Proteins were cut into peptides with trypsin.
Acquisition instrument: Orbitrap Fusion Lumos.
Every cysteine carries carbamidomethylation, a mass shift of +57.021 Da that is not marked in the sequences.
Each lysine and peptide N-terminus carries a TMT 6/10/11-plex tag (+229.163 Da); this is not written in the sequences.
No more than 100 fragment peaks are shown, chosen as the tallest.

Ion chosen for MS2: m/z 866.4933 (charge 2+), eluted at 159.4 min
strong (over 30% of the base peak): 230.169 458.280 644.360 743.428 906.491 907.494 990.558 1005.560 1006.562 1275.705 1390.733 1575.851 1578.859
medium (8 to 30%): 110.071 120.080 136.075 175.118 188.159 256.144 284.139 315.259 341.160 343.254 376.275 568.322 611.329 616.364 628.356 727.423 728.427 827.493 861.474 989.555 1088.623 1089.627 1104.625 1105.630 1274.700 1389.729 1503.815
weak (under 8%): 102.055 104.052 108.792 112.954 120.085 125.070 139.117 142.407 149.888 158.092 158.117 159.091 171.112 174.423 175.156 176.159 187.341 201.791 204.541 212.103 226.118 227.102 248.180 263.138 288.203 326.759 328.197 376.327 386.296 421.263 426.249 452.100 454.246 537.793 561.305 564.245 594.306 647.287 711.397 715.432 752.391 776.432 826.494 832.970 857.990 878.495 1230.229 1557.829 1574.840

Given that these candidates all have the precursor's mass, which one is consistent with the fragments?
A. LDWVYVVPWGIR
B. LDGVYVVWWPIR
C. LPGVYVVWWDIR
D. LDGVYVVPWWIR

Which one? A, LDWVYVVPWGIR.

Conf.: confident
Fragment ions: 458.280 is b2, 230.169 is intact tag, 907.494 is b5 isotope, 1006.562 is b6 isotope, 906.491 is b5, 743.428 is b4, 1005.560 is b6, 644.360 is b3, 611.329 is y5-NH3, 628.356 is y5, 343.254 is b1, 1274.700 is y10, 989.555 is y8, 315.259 is a1, 175.118 is y1, 1104.625 is b7, 1088.623 is y9, 616.364 is a3, 136.075 is imm Y, 341.160 is internal-PWG, 1389.729 is y11, 727.423 is y6, 454.246 is internal-PWGI, 826.494 is y7, 715.432 is a4, 878.495 is a5, 564.245 is internal-DWVY, 159.091 is imm W, 328.197 is y3-NH3, 158.092 is y1-NH3, 288.203 is y2